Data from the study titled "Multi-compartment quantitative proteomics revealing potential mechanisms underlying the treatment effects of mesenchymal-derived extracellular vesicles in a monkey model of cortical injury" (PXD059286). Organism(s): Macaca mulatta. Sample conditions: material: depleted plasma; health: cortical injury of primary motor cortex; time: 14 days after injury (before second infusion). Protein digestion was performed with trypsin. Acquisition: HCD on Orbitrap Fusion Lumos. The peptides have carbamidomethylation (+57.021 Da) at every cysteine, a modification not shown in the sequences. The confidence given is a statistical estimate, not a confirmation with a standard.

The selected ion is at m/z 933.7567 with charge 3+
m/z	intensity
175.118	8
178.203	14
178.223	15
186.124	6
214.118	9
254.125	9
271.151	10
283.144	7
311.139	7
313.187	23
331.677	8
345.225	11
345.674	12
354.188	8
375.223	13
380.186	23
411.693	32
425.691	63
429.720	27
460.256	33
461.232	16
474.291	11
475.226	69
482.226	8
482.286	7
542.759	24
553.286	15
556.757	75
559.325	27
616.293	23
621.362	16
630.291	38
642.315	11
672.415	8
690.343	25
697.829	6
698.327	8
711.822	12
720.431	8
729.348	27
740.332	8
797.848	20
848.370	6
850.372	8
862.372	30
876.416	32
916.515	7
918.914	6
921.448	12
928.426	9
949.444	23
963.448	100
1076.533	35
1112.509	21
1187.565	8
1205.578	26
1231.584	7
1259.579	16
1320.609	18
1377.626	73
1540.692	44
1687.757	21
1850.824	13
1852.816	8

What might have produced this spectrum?
NRPANHCVYFYGDEISFSCHGIR, confident, 99%

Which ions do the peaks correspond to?
y1 (175.118), y3 (345.225), y4 (482.286), y5 (642.315), y6 (729.348), y7 (876.416), y8 (963.448), y8^2 (482.226), y9 (1076.533), y10 (1205.578), y11 (1320.609), y12 (1377.626), y13 (1540.692), y14 (1687.757), y15 (1850.824), b2 (271.151), b5 (553.286), b6 (690.343), b6^2 (345.674), b7 (850.372), b7^2 (425.691), b8 (949.444), b8^2 (475.226), b9 (1112.509), b9^2 (556.757), b10 (1259.579), b10^2 (630.291), b11^2 (711.822), b12^2 (740.332), b13^2 (797.848), b14^2 (862.372), b15^2 (918.914), y10-H2O (1187.565), b2-NH3 (254.125), a8 (921.448), a10 (1231.584), int YF-CO (283.144), int YF (311.139)

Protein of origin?
C4b-binding protein alpha chain (EGK_01711, G7MEQ0), residues 454 to 476; it is shared, with other genes numbering 1.

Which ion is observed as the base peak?
m/z 963.448 is assigned as y8, that is, the last 8 residues (SFSCHGIR), charge 1+.

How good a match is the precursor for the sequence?
Taking 933.7553 as the calculated m/z, the error equals +1.5 ppm.